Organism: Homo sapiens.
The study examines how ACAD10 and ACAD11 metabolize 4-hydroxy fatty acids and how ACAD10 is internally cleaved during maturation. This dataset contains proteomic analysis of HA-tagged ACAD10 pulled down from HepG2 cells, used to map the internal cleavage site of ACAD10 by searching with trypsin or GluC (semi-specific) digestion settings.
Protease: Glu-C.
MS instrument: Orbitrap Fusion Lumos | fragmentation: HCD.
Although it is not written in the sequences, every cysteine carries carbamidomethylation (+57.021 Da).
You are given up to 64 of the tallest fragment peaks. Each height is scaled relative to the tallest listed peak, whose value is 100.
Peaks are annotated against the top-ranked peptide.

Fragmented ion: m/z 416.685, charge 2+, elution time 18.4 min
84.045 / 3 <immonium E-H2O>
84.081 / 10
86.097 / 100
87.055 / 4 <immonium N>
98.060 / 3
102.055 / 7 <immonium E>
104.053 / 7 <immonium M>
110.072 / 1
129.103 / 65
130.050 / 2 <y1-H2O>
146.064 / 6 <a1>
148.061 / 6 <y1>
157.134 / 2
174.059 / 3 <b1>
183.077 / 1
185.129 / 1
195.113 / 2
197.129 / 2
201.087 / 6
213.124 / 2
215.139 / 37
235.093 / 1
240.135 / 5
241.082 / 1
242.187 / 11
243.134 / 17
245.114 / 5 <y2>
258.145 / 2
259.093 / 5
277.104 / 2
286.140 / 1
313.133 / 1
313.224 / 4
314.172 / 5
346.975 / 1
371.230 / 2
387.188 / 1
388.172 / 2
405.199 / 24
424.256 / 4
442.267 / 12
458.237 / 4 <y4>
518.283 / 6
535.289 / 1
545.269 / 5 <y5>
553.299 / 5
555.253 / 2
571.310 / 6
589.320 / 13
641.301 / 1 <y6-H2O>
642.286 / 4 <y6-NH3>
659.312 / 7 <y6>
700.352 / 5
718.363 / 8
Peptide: (+42.01)-MNSGRPE
Certainty: 90%
Modifications: acetylation on the N-terminus | Calculated monoisotopic mass: 831.3545 Da | Share of listed intensity explained: 14% | Cleavages seen: 5 of 6 | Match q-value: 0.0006 | Protein match: Zinc finger CCHC domain-containing protein 17 (ZCCHC17, Q9NP64) | Protein positions: 1-7